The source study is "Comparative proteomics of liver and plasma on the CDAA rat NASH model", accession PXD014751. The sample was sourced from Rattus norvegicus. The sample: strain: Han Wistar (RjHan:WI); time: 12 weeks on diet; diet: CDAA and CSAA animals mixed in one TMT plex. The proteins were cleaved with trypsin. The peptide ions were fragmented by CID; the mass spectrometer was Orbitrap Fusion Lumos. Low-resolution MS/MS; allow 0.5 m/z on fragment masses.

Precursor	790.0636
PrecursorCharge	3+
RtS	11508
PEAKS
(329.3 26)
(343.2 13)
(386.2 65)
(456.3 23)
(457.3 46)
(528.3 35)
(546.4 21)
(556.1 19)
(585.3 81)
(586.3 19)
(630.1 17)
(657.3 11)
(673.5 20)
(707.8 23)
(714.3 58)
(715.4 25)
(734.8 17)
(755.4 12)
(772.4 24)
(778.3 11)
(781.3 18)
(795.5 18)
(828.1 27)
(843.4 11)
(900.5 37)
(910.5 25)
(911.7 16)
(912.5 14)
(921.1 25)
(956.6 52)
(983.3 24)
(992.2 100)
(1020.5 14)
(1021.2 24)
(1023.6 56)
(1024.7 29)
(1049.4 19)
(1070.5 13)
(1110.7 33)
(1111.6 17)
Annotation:
  386.2 y4
  457.3 y5
  528.3 y6
  657.3 y7
  714.3 y8
  843.4 y9
  900.5 y10
  630.1 y14(2+)
  673.5 y15(2+)
  343.2 b1
  456.3 b2
  585.3 b3
  795.5 b5
  910.5 b6
  1023.6 b7
  1110.7 b8
  734.8 b12(2+)
  828.1 b14(2+)
  921.1 b16(2+)
  956.6 b17(2+)
  992.2 b18(2+)
  1020.5 b19(2+)
  778.3 y17-H2O(2+)
  329.3 y3 or y7(2+)
  586.3 b3 iso1
  715.4 y8 iso1
  911.7 b6 iso1
  1024.7 b7 iso1
  1111.6 b8 iso1
Peptide: (+229.16)-LLEPLDLSGGDEGEGEAAGGPR
Match probability: 0.99
Close rivals: none found
Theoretical neutral mass: 2367.1757 Da; Error: -2.8 ppm; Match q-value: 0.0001; Stretches of unproven order: P4-L5, G9-E12, G20-R22